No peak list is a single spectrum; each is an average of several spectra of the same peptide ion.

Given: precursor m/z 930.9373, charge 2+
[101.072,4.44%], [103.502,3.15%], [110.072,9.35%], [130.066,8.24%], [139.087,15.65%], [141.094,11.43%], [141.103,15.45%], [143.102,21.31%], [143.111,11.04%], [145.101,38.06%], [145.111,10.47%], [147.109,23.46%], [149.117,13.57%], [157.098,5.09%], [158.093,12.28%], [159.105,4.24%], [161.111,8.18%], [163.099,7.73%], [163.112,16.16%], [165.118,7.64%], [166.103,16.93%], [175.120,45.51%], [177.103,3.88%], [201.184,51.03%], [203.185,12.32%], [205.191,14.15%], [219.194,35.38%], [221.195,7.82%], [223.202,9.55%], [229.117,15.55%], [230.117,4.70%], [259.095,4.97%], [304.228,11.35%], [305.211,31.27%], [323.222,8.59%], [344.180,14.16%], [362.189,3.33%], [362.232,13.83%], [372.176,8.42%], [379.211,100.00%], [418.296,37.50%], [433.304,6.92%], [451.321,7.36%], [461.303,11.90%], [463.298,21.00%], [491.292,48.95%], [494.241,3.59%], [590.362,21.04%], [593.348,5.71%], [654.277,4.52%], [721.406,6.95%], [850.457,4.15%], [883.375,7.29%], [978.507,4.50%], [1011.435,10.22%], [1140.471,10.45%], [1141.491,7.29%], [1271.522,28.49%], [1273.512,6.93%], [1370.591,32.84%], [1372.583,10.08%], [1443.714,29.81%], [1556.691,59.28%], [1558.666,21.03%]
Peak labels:
- Imm-Q, 101.07
- y1-NH3, 158.09
- y1, 175.12
- intact tag, 305.21
- y3-NH3, 362.19
- y3, 379.21
- a1, 463.30
- b1, 491.29
- y4, 494.24
- b2, 590.36
- y5, 654.28
- b3, 721.41
- b4, 850.46
- y7, 883.38
- b5, 978.51
- y8, 1011.44
- y9, 1140.47
- y9 13C, 1141.49
- y10, 1271.52
- y11, 1370.59
Best match: (+304.21)-WVMEQTQC(+57.02)DGFR
Estimated confidence: 0.99
Alternatives: none
Theoretical neutral mass: 1859.8601 Da | Intensity explained: 38% | Backbone bonds with an ion: 9 of 11 | Source protein: Cytoplasmic alpha-amylase (amyA, P26612)

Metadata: The sample was obtained from Escherichia coli. Fragmentation: HCD.